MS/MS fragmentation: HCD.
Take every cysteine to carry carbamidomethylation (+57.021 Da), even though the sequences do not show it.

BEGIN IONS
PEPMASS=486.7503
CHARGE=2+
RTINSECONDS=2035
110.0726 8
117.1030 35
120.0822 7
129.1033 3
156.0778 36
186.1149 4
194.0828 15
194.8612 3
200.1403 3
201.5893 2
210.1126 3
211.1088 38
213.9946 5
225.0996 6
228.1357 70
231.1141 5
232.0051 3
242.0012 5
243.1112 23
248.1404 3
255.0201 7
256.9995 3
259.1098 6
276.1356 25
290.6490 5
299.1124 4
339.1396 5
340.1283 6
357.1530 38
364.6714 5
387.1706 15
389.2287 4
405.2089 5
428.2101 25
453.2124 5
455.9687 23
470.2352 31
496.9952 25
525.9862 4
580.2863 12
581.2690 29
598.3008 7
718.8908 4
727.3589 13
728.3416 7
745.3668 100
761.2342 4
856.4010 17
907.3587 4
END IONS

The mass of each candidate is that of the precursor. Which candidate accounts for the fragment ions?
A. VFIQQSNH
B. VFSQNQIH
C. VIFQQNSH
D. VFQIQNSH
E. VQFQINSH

E. Matches among the b and y ions: 3 for A, 1 for B, 3 for C, 4 for D and 7 for E.

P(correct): 99%
Matched peaks: y1 = 156.0778, y2 = 243.1112, y3 = 357.1530, y4 = 470.2352, y5 = 598.3008, y6 = 745.3668, b2 = 228.1357, y2-18 = 225.0996, y3-18 = 339.1396, y3-17 = 340.1283, y4-17 = 453.2124, y5-18 = 580.2863, y5-17 = 581.2690, y5-18^2 = 290.6490, y6-18 = 727.3589, y6-17 = 728.3416, y6-17^2 = 364.6714, y7-17 = 856.4010, y7-18^2 = 428.2101, b2-17 = 211.1088, a2 = 200.1403, internal-QF-28 = 248.1404, internal-QF = 276.1356, immonium H = 110.0726, immonium F = 120.0822